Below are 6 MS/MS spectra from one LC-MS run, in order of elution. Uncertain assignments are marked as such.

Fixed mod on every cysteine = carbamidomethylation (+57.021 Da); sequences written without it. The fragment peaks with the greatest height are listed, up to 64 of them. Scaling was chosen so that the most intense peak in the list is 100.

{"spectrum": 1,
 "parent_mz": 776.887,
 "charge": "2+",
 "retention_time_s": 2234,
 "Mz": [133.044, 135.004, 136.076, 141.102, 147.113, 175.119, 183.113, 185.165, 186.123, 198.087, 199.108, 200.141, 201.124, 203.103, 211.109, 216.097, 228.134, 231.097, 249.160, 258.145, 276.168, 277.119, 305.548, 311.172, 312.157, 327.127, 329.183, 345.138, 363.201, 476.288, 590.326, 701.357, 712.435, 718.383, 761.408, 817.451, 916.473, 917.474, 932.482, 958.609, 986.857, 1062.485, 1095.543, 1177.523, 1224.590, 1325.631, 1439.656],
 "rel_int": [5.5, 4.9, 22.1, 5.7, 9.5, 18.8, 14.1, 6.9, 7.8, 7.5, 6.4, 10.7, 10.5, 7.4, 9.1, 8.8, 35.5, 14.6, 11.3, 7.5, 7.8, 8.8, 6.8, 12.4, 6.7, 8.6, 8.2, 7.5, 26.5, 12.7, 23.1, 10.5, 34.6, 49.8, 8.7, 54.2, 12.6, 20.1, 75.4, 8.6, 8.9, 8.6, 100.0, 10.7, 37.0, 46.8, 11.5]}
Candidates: unidentified

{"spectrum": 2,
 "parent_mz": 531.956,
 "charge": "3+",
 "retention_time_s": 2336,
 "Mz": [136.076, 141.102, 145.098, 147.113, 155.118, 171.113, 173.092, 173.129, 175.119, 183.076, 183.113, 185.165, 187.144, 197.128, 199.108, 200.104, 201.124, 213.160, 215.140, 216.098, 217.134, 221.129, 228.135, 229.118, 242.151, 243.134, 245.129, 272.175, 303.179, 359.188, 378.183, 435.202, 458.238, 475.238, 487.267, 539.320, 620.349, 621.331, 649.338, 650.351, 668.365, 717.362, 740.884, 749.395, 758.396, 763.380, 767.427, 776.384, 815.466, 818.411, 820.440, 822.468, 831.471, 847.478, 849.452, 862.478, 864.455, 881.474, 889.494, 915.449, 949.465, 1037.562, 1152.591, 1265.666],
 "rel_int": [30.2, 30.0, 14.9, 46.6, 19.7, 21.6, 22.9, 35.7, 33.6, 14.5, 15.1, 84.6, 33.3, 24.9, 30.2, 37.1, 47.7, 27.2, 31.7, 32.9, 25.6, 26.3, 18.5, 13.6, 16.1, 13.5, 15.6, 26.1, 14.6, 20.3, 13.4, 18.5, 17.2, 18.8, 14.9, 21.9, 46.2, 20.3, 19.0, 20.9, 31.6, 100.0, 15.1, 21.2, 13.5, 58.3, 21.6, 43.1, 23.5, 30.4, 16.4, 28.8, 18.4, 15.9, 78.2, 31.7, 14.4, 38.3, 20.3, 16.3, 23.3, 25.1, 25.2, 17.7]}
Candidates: unassigned

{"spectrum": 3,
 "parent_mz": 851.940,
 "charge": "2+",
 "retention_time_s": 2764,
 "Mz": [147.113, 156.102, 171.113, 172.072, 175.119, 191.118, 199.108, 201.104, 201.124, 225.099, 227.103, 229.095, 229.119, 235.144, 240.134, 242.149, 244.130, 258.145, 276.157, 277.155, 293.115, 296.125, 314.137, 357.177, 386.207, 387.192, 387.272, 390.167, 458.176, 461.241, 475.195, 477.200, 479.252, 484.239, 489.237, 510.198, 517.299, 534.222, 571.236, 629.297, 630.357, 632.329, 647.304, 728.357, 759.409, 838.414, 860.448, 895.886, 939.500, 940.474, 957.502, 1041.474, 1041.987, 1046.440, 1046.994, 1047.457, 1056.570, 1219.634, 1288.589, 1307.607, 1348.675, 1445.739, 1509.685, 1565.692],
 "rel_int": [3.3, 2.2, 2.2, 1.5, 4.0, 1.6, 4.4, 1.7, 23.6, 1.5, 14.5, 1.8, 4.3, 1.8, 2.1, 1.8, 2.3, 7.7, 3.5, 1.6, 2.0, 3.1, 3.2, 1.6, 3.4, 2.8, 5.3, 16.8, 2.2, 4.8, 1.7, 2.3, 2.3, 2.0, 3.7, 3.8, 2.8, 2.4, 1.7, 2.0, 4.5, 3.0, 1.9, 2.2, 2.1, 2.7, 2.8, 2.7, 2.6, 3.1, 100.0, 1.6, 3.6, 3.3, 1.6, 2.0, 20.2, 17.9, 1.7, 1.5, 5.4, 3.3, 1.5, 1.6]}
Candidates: unassigned

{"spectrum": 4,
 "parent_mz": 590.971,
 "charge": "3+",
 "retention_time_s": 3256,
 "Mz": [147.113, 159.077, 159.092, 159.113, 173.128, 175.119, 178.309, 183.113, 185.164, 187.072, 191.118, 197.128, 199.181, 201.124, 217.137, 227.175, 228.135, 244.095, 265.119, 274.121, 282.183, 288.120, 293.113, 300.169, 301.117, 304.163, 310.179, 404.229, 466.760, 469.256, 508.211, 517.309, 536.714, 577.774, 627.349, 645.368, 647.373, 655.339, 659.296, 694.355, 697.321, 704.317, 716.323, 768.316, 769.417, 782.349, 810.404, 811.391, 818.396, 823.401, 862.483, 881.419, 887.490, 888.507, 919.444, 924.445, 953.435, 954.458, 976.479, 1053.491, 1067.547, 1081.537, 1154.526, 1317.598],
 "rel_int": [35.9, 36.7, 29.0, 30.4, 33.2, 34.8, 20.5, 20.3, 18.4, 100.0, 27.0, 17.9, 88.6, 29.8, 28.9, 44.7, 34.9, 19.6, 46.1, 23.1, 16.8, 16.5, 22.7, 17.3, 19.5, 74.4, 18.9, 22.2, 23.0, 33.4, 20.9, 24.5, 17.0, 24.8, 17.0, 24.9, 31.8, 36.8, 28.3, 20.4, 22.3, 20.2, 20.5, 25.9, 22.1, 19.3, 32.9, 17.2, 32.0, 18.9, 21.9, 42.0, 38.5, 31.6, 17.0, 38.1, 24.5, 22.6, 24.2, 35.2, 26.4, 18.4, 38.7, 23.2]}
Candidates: no confident match

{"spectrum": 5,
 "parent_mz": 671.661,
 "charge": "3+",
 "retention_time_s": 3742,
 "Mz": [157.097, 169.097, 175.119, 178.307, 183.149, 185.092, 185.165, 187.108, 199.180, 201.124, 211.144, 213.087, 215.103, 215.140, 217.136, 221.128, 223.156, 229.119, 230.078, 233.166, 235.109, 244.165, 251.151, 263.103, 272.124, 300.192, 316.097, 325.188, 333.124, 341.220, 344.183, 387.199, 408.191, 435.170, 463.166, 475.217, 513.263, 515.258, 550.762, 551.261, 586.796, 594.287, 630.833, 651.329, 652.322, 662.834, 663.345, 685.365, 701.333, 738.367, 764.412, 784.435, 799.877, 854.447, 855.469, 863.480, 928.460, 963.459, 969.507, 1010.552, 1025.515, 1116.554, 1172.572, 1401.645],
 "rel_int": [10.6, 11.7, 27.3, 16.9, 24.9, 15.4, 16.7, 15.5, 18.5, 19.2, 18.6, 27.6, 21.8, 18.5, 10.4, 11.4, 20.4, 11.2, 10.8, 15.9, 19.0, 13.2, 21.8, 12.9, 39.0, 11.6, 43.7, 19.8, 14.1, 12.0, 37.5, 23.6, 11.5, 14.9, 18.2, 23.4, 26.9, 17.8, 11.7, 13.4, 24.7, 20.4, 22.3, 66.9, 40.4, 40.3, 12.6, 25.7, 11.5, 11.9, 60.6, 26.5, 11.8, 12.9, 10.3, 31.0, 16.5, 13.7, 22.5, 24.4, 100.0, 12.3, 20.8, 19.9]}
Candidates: no peptide assigned

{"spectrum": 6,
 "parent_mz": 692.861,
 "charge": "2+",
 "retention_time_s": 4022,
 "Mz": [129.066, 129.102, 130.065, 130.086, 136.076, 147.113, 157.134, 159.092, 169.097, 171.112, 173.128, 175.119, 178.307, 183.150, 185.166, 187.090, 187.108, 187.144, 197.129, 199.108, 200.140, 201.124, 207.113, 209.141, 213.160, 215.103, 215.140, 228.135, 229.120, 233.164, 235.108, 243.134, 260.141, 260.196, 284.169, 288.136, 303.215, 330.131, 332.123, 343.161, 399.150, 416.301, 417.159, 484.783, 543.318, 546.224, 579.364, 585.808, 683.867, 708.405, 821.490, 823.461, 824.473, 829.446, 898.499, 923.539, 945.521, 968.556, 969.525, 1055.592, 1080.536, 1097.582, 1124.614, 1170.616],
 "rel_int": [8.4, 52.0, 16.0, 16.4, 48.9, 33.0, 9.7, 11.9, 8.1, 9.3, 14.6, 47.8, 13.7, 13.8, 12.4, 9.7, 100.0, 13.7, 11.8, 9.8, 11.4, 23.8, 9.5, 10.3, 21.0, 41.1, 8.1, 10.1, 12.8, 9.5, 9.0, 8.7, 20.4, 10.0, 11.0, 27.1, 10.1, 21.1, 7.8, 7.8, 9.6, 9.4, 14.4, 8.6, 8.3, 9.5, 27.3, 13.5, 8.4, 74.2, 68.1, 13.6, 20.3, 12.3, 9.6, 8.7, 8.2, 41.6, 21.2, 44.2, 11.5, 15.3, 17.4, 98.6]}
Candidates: no peptide assigned

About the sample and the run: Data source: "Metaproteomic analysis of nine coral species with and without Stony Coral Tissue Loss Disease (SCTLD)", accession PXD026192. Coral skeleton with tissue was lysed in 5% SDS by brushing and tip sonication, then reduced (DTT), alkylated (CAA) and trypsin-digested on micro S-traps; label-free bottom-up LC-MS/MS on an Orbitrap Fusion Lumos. Experimental condition: organism: Colpophyllia natans; material: coral nubbin (tissue with skeleton). Proteins were proteolysed with trypsin. Instrument of acquisition: Orbitrap Fusion Lumos.